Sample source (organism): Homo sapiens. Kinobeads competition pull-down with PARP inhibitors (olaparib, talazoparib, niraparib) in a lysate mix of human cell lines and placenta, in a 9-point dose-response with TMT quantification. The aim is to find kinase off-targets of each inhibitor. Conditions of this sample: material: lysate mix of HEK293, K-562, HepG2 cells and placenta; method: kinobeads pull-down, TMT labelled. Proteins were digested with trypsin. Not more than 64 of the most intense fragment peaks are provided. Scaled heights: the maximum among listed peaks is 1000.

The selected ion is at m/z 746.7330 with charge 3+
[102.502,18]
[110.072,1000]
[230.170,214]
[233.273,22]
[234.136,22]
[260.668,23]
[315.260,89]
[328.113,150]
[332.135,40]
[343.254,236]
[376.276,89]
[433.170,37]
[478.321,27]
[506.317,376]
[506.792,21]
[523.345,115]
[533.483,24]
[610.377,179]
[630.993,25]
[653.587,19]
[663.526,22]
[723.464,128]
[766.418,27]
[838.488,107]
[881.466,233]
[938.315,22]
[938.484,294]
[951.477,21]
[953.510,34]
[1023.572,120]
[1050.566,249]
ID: [TMT6plex]-LYPYDGIHPDDLSFK[TMT6plex], 0.99
Calculated monoisotopic mass: 2237.1774 Da
Precursor mass error: -0.1 ppm
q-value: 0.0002
Source protein: Tyrosine-protein kinase Lyn (LYN, P07948)
Position in protein: 71-85
Taxon: Homo sapiens
Specificity: one end was not made by the enzyme
Order not shown by the fragments: P3-D5, I7-H8
Marked peaks: 110.072 [imm(H)] | 230.170 [cleaved tag] | 315.260 [a_1] | 328.113 [internal PDD] | 343.254 [b_1] | 376.276 [y_1] | 433.170 [internal PYDG] | 478.321 [a_2] | 506.317 [b_2] | 523.345 [y_2] | 610.377 [y_3] | 723.464 [y_4] | 838.488 [y_5] | 881.466 [b_5] | 938.484 [b_6] | 953.510 [y_6] | 1050.566 [y_7]